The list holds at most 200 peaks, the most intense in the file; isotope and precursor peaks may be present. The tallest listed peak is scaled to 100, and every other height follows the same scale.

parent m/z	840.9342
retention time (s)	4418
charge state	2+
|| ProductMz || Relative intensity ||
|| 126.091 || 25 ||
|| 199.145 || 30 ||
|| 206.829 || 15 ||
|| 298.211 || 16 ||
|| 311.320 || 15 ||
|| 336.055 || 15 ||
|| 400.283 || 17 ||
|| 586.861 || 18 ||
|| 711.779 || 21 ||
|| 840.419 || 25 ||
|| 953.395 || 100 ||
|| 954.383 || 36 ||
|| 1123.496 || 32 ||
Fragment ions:
  953.40 y7
  1123.50 y8
  199.15 b2
  298.21 b3
  126.09 immonium K(ac)-NH3
Match: VVVFIK(ac)PTC(cam)PYC(cam)R
Estimated probability: 0.90
Modifications: acetylation on K6, carbamidomethylation on C9 and carbamidomethylation on C12; Elemental formula: C77H121N19O19S2; Explained intensity: 56%; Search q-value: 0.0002; Observed mass: 1679.854 Da

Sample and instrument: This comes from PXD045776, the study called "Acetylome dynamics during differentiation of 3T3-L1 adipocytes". Sample species: Mus musculus. Protein digestion was performed with trypsin. Data acquired on Q Exactive HF.